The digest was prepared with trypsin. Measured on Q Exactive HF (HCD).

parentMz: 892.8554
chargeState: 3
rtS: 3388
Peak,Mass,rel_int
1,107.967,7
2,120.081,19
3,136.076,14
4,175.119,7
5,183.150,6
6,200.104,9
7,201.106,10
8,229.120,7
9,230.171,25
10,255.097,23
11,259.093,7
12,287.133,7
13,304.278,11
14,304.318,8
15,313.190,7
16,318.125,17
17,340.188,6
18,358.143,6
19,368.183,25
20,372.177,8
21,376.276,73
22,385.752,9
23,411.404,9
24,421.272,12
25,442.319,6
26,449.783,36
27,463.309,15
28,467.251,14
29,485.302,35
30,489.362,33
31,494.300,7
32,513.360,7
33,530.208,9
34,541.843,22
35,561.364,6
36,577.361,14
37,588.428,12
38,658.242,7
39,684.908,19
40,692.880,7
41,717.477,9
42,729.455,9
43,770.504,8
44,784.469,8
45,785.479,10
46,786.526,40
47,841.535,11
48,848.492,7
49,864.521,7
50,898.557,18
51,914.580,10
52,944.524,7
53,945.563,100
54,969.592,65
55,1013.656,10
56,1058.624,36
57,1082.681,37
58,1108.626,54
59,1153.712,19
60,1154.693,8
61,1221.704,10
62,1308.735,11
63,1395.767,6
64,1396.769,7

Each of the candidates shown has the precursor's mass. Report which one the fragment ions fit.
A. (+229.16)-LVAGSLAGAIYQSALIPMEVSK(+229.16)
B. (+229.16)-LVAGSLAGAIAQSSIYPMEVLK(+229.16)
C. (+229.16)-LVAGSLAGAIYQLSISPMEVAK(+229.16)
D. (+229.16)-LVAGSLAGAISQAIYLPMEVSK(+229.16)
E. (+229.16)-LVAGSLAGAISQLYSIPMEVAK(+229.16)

B, namely (+229.16)-LVAGSLAGAIAQSSIYPMEVLK(+229.16). Matched b and y ions: 9 for A, 17 for B, 8 for C, 10 for D and 8 for E.

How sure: almost certain
Assignments:
m/z 136.076: Imm-Y
m/z 200.104: int. AQ
m/z 229.120: int. EV
m/z 230.171: tag ion
m/z 287.133: int. AQS
m/z 313.190: int. IAQ
m/z 358.143: int. PME
m/z 376.276: y1
m/z 442.319: b2
m/z 489.362: y2
m/z 513.360: b3
m/z 588.428: y3
m/z 717.477: y4
m/z 770.504: b6
m/z 841.535: b7
m/z 898.557: b8
m/z 945.563: y6
m/z 969.592: b9
m/z 1082.681: b10
m/z 1108.626: y7
m/z 1153.712: b11
m/z 1221.704: y8
m/z 1308.735: y9
m/z 1395.767: y10
m/z 1396.769: y10 isotope